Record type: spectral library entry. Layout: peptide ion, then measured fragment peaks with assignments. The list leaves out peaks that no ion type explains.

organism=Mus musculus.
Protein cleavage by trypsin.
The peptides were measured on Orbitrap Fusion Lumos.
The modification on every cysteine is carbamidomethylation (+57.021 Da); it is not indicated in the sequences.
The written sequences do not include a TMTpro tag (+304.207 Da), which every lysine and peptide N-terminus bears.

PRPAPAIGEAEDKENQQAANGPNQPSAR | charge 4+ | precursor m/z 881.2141
112.086 Th / 121 imm(R-NH3)
155.081 Th / 140 internal GP
158.092 Th / 185 y1-NH3+
169.097 Th / 163 internal PA
175.118 Th / 890 y1+
212.102 Th / 232 internal PN
226.118 Th / 155 internal QP
243.108 Th / 142 internal NQ
245.076 Th / 129 internal ED
246.155 Th / 171 y2+
266.149 Th / 101 internal PAP
305.214 Th / 685 whole tag
319.700 Th / 112 b3-NH3++
333.187 Th / 136 y3+
340.161 Th / 115 internal PNQ
413.213 Th / 425 y4-NH3+
430.240 Th / 1000 y4+
541.341 Th / 455 b2-NH3+
558.297 Th / 135 y5+
558.369 Th / 104 b2+
709.430 Th / 331 b4-NH3+
769.394 Th / 416 y7+
826.414 Th / 775 y8+
894.546 Th / 224 b6+
940.457 Th / 644 y9+
1011.493 Th / 639 y10+
1082.531 Th / 834 y11+
1165.700 Th / 259 a9+
1193.692 Th / 523 b9+
1210.585 Th / 384 y12+
1508.796 Th / 466 b12+
Assignment confidence: secure